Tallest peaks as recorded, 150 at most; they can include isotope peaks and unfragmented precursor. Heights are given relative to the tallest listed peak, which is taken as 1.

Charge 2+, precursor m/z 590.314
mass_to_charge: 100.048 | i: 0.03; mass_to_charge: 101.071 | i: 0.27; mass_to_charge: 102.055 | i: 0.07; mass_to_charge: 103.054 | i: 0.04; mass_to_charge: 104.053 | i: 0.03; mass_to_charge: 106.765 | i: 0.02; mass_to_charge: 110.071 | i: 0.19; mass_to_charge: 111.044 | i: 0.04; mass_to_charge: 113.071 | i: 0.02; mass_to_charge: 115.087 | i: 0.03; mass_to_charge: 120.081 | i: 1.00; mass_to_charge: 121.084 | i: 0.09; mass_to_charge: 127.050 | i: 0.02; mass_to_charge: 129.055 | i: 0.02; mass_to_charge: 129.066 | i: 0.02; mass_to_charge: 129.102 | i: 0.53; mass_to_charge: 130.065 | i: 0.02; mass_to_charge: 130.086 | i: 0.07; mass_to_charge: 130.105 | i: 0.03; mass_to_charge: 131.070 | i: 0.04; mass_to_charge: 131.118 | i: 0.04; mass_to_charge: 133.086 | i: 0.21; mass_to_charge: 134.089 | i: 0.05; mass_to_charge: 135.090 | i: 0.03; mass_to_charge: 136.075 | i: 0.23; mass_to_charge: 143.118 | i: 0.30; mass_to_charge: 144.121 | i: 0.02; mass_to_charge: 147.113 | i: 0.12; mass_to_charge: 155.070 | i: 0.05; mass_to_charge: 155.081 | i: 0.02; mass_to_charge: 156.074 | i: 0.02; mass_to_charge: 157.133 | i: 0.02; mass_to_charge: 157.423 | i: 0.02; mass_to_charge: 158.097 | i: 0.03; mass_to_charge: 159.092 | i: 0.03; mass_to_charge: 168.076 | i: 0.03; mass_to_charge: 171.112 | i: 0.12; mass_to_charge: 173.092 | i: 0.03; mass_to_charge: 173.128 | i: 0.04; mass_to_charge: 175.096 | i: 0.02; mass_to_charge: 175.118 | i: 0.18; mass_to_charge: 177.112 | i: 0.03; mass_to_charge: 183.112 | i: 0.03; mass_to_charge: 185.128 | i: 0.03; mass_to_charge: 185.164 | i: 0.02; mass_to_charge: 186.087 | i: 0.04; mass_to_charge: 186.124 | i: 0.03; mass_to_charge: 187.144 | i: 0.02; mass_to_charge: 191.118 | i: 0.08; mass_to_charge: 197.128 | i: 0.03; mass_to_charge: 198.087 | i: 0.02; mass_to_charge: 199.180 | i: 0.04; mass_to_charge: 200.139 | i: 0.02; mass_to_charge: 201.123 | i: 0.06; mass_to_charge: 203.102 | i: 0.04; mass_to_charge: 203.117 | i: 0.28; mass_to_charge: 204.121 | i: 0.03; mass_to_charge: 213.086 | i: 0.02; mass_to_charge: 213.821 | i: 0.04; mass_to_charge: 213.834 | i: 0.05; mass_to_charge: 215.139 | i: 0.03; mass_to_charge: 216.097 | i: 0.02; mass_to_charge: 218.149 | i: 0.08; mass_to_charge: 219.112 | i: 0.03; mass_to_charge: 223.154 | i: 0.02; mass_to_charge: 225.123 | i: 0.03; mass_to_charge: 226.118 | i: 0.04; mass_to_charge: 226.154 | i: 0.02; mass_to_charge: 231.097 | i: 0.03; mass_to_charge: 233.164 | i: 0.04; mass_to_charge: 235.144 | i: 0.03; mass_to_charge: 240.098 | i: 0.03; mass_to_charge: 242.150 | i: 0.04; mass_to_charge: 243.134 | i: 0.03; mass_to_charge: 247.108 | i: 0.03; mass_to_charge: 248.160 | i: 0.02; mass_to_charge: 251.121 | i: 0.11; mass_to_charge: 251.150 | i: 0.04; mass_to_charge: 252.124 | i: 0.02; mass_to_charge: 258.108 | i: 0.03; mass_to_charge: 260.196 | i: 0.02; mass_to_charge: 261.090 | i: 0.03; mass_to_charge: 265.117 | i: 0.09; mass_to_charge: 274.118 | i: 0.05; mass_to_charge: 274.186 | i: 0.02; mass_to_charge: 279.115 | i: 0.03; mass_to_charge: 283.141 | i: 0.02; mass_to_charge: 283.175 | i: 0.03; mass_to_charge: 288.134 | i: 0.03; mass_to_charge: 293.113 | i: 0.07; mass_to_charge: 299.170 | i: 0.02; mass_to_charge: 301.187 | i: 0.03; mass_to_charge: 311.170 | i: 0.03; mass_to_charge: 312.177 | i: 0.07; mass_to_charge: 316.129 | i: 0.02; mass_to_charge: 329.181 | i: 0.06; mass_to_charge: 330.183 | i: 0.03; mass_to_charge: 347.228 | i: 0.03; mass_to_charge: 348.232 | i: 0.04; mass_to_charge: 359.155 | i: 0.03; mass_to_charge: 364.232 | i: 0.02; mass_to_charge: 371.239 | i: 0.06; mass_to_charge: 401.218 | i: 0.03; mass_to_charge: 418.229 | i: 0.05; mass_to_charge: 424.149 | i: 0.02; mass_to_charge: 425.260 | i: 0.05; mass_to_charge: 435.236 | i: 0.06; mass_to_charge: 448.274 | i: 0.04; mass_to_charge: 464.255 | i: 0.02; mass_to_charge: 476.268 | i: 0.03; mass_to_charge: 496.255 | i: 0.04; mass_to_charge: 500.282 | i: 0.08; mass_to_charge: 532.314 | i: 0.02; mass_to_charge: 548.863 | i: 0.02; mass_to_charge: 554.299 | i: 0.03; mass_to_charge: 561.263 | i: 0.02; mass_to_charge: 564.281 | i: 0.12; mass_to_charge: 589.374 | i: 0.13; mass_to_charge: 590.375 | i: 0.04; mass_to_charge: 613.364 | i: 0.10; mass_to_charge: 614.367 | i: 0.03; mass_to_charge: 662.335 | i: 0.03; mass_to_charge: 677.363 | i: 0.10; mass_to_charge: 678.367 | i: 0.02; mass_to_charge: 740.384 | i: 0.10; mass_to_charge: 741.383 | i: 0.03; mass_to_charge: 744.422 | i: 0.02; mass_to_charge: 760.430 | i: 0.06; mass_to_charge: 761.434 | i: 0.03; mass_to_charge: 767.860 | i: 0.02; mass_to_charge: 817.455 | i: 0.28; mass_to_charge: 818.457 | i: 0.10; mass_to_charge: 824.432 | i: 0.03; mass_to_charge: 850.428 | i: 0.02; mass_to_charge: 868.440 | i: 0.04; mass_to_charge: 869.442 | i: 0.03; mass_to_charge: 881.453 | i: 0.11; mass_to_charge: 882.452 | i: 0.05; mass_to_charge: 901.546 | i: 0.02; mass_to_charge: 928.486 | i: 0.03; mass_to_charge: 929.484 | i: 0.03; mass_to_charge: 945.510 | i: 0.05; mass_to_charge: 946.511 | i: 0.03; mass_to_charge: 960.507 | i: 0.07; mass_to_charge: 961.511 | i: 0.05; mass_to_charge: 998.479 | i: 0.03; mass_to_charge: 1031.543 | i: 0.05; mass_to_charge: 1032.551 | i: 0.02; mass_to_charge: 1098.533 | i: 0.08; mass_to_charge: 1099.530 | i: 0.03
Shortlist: {"GLQGFLELM(+15.99)R": "confident"}
Calculated mass: 1178.6118 Da
Explained intensity: 38%
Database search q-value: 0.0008
Protein: Keratin, type II cytoskeletal 80 (Krt80, Q0VBK2)
Protein positions: 208-217
Protein's organism: Mus musculus
Order not shown by the fragments: G1-L2, L8-M9
Labelled peaks:
* 175.12 = y1
* 435.24 = y3
* 564.28 = y4
* 677.36 = y5
* 824.43 = y6
* 881.45 = y7
* 171.11 = b2
* 299.17 = b3
* 371.24 = y3-CH4SO
* 500.28 = y4-CH4SO
* 613.36 = y5-CH4SO
* 760.43 = y6-CH4SO
* 817.46 = y7-CH4SO
* 945.51 = y8-CH4SO
* 496.26 = y8-H2O^2
* 143.12 = a2
* 101.07 = immonium Q
* 102.06 = immonium E
* 104.05 = immonium M
* 120.08 = immonium F
* 121.08 = immonium F iso1
* 144.12 = a2 iso1
* 614.37 = y5-CH4SO iso1
* 678.37 = y5 iso1
* 761.43 = y6-CH4SO iso1
* 818.46 = y7-CH4SO iso1
* 882.45 = y7 iso1
* 946.51 = y8-CH4SO iso1

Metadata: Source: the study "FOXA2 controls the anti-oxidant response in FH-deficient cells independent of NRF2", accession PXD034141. The specimen is from Mus musculus. The study examines how loss of fumarate hydratase (Fh1) and fumarate accumulation remodel chromatin and identifies FOXA2 as a regulator of anti-oxidant genes independent of NRF2. FOXA2 interactors were identified by RIME (rapid immunoprecipitation mass spectrometry of endogenous proteins) in Fh1 floxed control and Fh1-deficient mouse cells, with normal IgG pull-downs as controls, in triplicate. Conditions of this sample: strain: Fh1fl/fl cell line; material: cells; genotype: wild type (Fh1 floxed); time: 48 hours culture; extract: RIME immunoprecipitation, on-bead tryptic digest. The digesting enzyme was trypsin. For these measurements the instrument was Q Exactive HF and fragmentation was done by HCD.